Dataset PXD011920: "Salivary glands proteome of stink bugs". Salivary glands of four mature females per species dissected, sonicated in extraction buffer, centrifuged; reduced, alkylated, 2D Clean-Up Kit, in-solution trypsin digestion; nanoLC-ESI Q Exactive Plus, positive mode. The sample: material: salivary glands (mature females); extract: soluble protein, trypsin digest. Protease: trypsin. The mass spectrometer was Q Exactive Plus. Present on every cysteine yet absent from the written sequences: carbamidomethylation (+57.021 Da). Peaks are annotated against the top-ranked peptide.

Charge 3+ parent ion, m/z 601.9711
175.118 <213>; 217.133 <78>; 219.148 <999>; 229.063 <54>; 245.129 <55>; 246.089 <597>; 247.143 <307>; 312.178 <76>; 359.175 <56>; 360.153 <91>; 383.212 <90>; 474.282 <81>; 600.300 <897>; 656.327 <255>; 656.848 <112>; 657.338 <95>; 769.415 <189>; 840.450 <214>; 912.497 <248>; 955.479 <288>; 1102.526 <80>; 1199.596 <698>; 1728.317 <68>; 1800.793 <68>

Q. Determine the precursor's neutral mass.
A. 1802.891 Da, i.e. (m/z − 1.00728) × 3.

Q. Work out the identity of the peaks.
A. 175.118 -> y1 +R; 312.178 -> y2 +H; 383.212 -> y3 +A; 656.327 -> y5 +CI; 769.415 -> y6 +L; 840.450 -> y7 +A; 955.479 -> y8 +D; 1199.596 -> y10 +PF; 600.300 -> y10(2+); 656.848 -> y11(2+) +L; 247.143 -> b2 +FV; 219.148 -> a2; 217.133 -> int PF-CO; 245.129 -> int PF; 246.089 -> int MN; 359.175 -> int MNL; 360.153 -> int PFD

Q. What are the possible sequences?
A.
  FVMNLPFDALCIAHR (confidence 99%)

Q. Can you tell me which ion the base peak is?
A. m/z 219.148: a2, the first 2 residues (FV), charge 1+, minus CO.

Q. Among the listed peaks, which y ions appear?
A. y1, y2, y3, y5, y6, y7, y8, y10 and y11.

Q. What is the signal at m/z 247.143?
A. m/z 247.143 represents b2, namely the first 2 residues (FV), charge 1+.

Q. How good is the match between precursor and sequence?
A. The calculated m/z comes out at 601.9726, for an error of -2.5 ppm.